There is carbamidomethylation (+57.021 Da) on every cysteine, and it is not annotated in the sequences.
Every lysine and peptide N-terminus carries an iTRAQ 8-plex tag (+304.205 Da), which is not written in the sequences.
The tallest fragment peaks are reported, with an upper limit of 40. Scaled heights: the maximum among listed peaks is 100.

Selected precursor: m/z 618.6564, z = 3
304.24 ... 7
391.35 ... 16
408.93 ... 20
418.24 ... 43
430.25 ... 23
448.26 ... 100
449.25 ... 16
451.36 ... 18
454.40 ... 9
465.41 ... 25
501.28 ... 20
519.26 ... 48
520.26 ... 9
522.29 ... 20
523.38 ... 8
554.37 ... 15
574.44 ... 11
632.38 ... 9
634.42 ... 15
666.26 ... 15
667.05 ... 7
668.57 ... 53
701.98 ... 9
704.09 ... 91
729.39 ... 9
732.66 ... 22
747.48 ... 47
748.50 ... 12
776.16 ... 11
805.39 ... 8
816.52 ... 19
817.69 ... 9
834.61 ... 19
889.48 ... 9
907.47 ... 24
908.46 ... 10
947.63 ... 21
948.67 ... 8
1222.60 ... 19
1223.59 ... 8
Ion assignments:
mz,ion
304.24,y2
391.35,y3
418.24,b1
430.25,y4-H2O
448.26,y4
449.25,y4 M+1
454.40,y8²⁺
501.28,y5-H2O
519.26,y5
520.26,y5 M+1
554.37,y10²⁺ or b7²⁺
632.38,y6
634.42,b3
668.57,b9²⁺
704.09,b10²⁺
729.39,y7-H2O or b4-H2O
732.66,b11²⁺
747.48,b4 or y7
776.16,b12²⁺
816.52,b5-H2O
817.69,b5-H2O M+1
834.61,b5
907.47,y8
908.46,y8 M+1
947.63,b6
948.67,b6 M+1
1222.60,b8
1223.59,b8 M+1
Sequences that fit:
  ISELSLCDLAGSER - 99%
Error: -1.8 ppm
Matched intensity: 81%
Cleavages seen: 9 of 13
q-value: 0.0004
Protein match: Kinesin-like protein (Kif20a, A6J2V3)
Neutral mass: 1852.947 Da

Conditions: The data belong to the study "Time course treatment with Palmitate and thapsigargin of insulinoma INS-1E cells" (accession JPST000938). The sample was prepared from Rattus rattus. The sample: material: INS-1E insulinoma cells; strain: INS-1E. Proteins were cut into peptides with trypsin. Data were collected with CID fragmentation on LTQ Orbitrap Velos. Expect fragment mass errors of up to 0.5 m/z.